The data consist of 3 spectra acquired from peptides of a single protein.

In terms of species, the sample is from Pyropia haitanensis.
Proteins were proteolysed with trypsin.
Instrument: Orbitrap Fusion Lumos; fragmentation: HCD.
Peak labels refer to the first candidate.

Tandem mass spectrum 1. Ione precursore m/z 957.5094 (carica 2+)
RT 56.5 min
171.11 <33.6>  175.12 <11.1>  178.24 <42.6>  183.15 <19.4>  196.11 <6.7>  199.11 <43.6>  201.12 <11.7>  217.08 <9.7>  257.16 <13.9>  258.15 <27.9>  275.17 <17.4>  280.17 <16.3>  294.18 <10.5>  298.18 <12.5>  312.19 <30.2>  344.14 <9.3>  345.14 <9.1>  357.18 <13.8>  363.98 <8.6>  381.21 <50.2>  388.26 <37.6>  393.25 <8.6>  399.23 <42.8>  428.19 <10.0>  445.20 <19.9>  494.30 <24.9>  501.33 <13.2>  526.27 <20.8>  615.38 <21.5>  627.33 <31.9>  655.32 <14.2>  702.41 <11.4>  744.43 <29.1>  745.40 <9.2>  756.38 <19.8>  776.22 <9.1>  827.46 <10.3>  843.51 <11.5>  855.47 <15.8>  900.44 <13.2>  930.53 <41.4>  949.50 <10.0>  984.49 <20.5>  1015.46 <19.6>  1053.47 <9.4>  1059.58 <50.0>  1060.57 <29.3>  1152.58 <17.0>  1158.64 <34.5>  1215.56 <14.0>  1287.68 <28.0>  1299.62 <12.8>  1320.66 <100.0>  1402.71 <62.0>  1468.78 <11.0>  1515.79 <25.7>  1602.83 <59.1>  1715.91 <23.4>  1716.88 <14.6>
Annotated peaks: 275.17 -> y2, 388.26 -> y3, 501.33 -> y4, 615.38 -> y5, 744.43 -> y6, 843.51 -> y7, 930.53 -> y8, 1059.58 -> y9, 1158.64 -> y10, 1287.68 -> y11, 1402.71 -> y12, 1515.79 -> y13, 1602.83 -> y14, 1715.91 -> y15, 199.11 -> b2, 312.19 -> b3, 399.23 -> b4, 627.33 -> b6, 756.38 -> b7, 984.49 -> b9, 1299.62 -> b12, 257.16 -> y2-H2O, 258.15 -> y2-NH3, 294.18 -> b3-H2O, 381.21 -> b4-H2O, 494.30 -> b5-H2O, 1152.58 -> b11-H2O, 171.11 -> a2, 201.12 -> int IS, 344.14 -> int DEV, 445.20 -> int SIDE
Sequence: TPISIDEVESVENILQK
Reliability: confident, 99%

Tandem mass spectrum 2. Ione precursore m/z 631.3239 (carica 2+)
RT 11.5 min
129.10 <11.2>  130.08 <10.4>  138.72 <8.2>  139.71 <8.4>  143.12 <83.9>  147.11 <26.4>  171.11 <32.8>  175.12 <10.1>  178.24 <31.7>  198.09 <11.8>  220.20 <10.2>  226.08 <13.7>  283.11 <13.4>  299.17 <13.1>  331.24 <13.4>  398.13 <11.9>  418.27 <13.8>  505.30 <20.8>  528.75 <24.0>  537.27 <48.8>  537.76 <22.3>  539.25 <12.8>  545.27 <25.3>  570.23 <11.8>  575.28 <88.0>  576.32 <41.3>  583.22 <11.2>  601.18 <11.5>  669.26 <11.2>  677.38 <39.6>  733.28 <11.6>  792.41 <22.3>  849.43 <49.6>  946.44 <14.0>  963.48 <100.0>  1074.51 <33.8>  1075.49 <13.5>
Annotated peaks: 147.11 -> y1, 331.24 -> y3, 418.27 -> y4, 505.30 -> y5, 677.38 -> y7, 792.41 -> y8, 849.43 -> y9, 963.48 -> y10, 171.11 -> b2, 299.17 -> b3, 129.10 -> y1-H2O, 130.08 -> y1-NH3, 1074.51 -> y11-NH3, 537.27 -> y11-H2O^2+, 537.76 -> y11-NH3^2+, 143.12 -> a2
Sequence: GLQNGDTASSAIK
Reliability: confident, 99%

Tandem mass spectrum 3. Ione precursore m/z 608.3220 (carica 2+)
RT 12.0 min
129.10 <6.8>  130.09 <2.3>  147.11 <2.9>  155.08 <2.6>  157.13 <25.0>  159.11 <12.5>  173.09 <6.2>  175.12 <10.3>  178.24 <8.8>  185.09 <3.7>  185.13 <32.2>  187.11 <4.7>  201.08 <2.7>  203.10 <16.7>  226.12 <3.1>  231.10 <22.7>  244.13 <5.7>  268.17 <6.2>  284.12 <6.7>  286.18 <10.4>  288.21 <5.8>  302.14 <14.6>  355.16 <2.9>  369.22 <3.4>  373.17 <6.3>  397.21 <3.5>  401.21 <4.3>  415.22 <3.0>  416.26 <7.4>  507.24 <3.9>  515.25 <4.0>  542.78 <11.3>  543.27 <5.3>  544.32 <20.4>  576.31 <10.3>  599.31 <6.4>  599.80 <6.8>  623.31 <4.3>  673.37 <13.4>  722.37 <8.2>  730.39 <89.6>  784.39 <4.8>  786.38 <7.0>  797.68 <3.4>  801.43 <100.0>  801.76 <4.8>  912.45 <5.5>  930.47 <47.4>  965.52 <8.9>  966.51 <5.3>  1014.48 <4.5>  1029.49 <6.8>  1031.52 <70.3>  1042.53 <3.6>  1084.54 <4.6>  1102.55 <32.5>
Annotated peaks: 175.12 -> y1, 288.21 -> y2, 416.26 -> y3, 544.32 -> y4, 673.37 -> y5, 730.39 -> y6, 801.43 -> y7, 401.21 -> y7^2+, 930.47 -> y8, 1031.52 -> y9, 1102.55 -> y10, 185.13 -> b2, 286.18 -> b3, 415.22 -> b4, 912.45 -> y8-H2O, 1014.48 -> y9-NH3, 1084.54 -> y10-H2O, 542.78 -> y10-H2O^2+, 268.17 -> b3-H2O, 397.21 -> b4-H2O, 157.13 -> a2, 599.80 -> prec-NH3^2+, 155.08 -> int AT-H2O, 173.09 -> int AT, 203.10 -> int TE-CO, 231.10 -> int TE, 284.12 -> int ATE-H2O, 302.14 -> int ATE, 373.17 -> int ATEA
Sequence: IATEAGEQQLR
Reliability: confident, 99%

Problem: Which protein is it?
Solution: Ferredoxin-dependent glutamate synthase (gltB, M9PRB3).